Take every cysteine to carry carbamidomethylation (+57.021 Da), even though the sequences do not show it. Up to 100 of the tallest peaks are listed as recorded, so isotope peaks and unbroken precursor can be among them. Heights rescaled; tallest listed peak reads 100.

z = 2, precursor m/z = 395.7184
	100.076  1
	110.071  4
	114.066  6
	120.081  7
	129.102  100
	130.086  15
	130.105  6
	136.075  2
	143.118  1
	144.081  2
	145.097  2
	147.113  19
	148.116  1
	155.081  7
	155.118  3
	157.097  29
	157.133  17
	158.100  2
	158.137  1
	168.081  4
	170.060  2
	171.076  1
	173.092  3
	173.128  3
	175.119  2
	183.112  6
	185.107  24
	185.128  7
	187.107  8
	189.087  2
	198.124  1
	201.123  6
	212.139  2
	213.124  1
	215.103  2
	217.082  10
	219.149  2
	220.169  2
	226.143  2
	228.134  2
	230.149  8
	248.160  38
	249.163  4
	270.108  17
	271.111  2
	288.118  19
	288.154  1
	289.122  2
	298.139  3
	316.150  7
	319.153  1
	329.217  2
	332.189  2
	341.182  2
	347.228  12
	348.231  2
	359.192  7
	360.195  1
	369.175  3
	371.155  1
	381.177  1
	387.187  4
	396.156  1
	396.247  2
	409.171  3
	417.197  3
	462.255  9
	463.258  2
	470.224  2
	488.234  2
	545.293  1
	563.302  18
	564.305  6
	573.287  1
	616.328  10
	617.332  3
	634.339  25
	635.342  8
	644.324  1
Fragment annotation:
129.102 a1
248.160 y2
157.097 b1
634.339 y6
288.118 ATD internal
147.113 y1
563.302 y5
270.108 ATD-H2O internal
130.086 y1-NH3
347.228 y3
217.082 TD internal
616.328 y6-H2O
462.255 y4
230.149 y2-H2O
187.107 DV-CO internal
635.342 y6 iso1
316.150 TDV internal
155.081 AT-H2O internal
130.105 a1 iso1
564.305 y5 iso1
183.112 VT-H2O internal
201.123 VT internal
249.163 y2 iso1
387.187 ATDV internal
298.139 TDV-H2O internal
173.092 AT internal
417.197 TDVT internal
173.128 VT-CO internal
617.332 y6-H2O iso1
215.103 DV internal
289.122 ATD internal iso1
329.217 y3-H2O
228.134 b2
271.111 ATD-H2O internal iso1
348.231 y3 iso1
158.100 b1 iso1
189.087 TD-CO internal
463.258 y4 iso1
145.097 AT-CO internal
148.116 y1 iso1
644.324 b6
545.293 y5-H2O
Call: (carb)-LATDVTK [fairly high]
PTMs: carbamylation on the N-terminus; Elemental formula: C33H59N9O13; Mass error: -1.2 ppm; Cleavages seen: 6 of 6; From protein: Albumin (Alb, P02770); Position in protein: 258-264; Taxon: Rattus norvegicus

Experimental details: The sample is from Rattus norvegicus. The sample: method: nanoLC-MS/MS, data-dependent acquisition, label-free. Enzyme used for proteolysis: trypsin.